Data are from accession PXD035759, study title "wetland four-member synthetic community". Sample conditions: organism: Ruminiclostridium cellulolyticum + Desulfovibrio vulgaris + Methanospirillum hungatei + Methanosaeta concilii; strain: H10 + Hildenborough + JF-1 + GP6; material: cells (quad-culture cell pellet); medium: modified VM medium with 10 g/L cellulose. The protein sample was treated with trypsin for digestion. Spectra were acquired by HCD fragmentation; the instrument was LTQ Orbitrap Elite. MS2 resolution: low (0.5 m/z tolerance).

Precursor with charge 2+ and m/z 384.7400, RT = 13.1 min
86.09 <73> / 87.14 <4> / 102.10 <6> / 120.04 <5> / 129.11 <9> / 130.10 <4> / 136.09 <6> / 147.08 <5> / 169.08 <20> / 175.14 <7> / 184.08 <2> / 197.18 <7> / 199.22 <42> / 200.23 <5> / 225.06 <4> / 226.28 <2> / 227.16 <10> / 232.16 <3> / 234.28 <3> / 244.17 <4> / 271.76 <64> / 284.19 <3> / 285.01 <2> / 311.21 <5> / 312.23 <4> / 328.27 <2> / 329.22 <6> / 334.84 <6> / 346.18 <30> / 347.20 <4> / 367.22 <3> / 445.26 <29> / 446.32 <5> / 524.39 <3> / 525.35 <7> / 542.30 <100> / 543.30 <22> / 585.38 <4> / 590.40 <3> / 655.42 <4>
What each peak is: 542.30 = y5; 271.76 = y5(2+); 199.22 = a2; 346.18 = y3; 445.26 = y4; 543.30 = y5 isotope; 227.16 = b2; 175.14 = y1; 525.35 = y5-17; 329.22 = y3-17; 446.32 = y4 isotope; 655.42 = y6; 232.16 = y2
ID: ILPVNGR
Estimated confidence: high
Alternative assignments: IIPVNGR - very low
Molecular formula: C34H61N11O9; Mass error: +0.1 ppm